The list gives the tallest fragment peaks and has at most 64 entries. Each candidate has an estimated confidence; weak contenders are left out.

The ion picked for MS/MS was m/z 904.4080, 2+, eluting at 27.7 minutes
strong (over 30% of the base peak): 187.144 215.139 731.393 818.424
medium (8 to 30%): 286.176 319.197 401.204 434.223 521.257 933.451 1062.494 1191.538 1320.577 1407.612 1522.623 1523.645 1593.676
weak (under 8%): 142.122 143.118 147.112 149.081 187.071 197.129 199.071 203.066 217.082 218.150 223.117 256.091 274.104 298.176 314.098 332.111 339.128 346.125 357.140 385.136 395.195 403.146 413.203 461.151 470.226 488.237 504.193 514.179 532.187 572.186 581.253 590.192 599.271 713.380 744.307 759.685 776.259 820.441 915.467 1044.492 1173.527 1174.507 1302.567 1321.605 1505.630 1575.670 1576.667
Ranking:
  TIADSEEEDSPLSDTAK [99%]
Mods: none | Formula: C73H118N18O35 | Precursor error: +0.4 ppm | Share of listed intensity explained: 84% | Neutral mass: 1806.801 Da
Assignments: 147.112 -> y1, 218.150 -> y2, 319.197 -> y3, 434.223 -> y4, 521.257 -> y5, 731.393 -> y7, 818.424 -> y8, 933.451 -> y9, 1062.494 -> y10, 1191.538 -> y11, 1320.577 -> y12, 1407.612 -> y13, 1593.676 -> y15, 215.139 -> b2, 286.176 -> b3, 401.204 -> b4, 488.237 -> b5, 713.380 -> y7-H2O, 1044.492 -> y10-H2O, 1173.527 -> y11-H2O, 1174.507 -> y11-NH3, 1302.567 -> y12-H2O, 1575.670 -> y15-H2O, 197.129 -> b2-H2O, 470.226 -> b5-H2O, 599.271 -> b6-H2O, 187.144 -> a2, 187.071 -> internal AD, 199.071 -> internal SE-H2O, 203.066 -> internal DS, 217.082 -> internal SE, 256.091 -> internal ADS-H2O, 274.104 -> internal ADS, 298.176 -> internal SPL, 314.098 -> internal DSE-H2O, 332.111 -> internal DSE, 346.125 -> internal SEE, 403.146 -> internal ADSE, 413.203 -> internal DSPL, 461.151 -> internal DSEE, 1576.667 -> y15-H2O iso1

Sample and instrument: The sample was obtained from Mus musculus. Sample conditions: strain: B16F10; material: cells; genotype: stable expression of TurboID-MFN2; extract: streptavidin pull-down of biotinylated proteins. Proteins were subjected to digestion with trypsin. For these measurements the instrument was Q Exactive and fragmentation was done by HCD.